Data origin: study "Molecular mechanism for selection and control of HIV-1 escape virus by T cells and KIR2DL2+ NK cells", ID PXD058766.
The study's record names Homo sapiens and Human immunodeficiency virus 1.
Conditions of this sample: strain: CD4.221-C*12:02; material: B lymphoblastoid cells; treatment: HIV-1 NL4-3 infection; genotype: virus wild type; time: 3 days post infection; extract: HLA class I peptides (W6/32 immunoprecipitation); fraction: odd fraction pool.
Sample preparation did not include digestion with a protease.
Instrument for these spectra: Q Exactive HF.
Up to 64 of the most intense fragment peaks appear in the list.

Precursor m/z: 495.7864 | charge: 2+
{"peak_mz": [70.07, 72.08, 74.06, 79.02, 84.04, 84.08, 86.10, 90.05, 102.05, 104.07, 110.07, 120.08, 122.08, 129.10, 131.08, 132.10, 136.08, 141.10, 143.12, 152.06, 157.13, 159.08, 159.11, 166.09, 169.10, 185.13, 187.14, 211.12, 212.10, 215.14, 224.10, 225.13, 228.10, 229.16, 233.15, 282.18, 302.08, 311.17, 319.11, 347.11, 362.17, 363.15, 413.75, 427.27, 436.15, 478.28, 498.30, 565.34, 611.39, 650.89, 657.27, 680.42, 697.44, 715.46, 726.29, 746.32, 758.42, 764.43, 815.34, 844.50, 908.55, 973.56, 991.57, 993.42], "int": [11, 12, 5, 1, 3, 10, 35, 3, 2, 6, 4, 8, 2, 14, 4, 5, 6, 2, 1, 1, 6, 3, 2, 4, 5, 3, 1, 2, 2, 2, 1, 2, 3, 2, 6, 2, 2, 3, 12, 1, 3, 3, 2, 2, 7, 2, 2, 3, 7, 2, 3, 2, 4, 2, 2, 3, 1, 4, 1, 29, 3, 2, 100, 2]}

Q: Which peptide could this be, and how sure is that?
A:
1. KAQVALM[Oxidation]TL - firm

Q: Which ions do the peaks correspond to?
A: y1 132.10, y2 233.15, b4 427.27, b5 498.30, b6 611.39, b7 758.42, y2-H2O 215.14, y3-H2O 362.17, b3-NH3 311.17, imm(V) 72.08, imm(T) 74.06, imm(Q-NH3) 84.04, imm(K-NH3) 84.08, imm(L/I) 86.10

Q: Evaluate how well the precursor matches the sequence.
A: The theoretical value, m/z 495.7863, yields a relative error of +0.3 ppm.